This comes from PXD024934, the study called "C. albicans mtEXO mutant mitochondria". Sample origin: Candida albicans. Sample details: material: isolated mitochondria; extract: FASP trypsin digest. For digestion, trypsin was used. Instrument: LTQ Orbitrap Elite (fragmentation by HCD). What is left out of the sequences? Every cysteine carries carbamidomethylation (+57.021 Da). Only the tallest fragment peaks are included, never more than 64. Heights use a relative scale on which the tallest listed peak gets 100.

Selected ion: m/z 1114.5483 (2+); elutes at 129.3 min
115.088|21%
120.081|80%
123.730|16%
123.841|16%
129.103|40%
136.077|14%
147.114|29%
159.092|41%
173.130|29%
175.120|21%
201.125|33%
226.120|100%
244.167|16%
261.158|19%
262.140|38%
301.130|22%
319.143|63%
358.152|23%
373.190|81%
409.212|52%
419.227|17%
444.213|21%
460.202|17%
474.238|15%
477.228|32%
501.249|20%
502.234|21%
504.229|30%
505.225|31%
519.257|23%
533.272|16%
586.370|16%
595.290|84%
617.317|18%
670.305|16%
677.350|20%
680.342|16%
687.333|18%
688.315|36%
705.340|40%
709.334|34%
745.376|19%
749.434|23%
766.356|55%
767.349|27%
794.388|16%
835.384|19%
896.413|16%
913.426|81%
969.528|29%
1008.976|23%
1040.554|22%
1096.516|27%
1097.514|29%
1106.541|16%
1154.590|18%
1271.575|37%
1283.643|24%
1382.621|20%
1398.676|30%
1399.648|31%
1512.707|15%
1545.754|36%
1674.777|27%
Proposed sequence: VIPQFMLQGGDFTNFNGTGGK
P(correct): 90%
Other contenders: none
Mods: none
Error: +4.0 ppm
Share of listed intensity explained: 18%
Cleavages seen: 9 of 20
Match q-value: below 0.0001
Protein's organism: Candida albicans
Precursor neutral mass: 2227.082 Da
Residues the ladder does not order: V1-M6, G9-T13, G17-T18
Ion assignments: 120.08 immonium F | 129.10 y1-H2O+ | 147.11 y1+ | 261.16 y3+ | 419.23 y5+ | 533.27 y6+ | 680.34 y7+ | 794.39 y8+ | 1271.58 y13+ | 1382.62 y14-NH3+ | 1399.65 y14+ | 1512.71 y15+